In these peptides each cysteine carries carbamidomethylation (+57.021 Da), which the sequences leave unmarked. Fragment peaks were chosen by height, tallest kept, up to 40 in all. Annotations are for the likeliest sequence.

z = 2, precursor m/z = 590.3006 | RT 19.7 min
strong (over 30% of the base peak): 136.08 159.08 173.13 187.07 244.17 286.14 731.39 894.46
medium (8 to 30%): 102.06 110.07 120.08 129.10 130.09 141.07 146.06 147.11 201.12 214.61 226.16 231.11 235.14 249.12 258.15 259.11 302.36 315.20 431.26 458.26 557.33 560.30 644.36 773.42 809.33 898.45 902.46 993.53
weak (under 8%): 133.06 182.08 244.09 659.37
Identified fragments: y(1)+ (147.11), y(2)+ (244.17), y(3)+ (315.20), y(4)+ (458.26), y(5)+ (557.33), y(6)+ (644.36), y(7)+ (731.39), y(8)+ (894.46), y(9)+ (993.53), b(2)+ (187.07), b(3)+ (286.14), y(1)-H2O+ (129.10), y(1)-NH3+ (130.09), y(2)-H2O+ (226.16), a(2)+ (159.08), a(3)+ (258.15), imm E (102.06), imm Y (136.08)
Assignment: GEVYSSVE[+14.0157]APK
Conf.: good
Close rivals: nothing close
Modified residues: methylation on E8; Error: +4.0 ppm; Matched intensity: 64%; Cleavages seen: 9 of 10; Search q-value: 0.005; Measured neutral mass: 1178.587 Da

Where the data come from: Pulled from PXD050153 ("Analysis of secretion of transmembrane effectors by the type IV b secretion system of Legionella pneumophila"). The material is from Legionella pneumophila. Proteolytic enzyme: trypsin. Spectra were acquired by HCD fragmentation; the instrument was Q Exactive.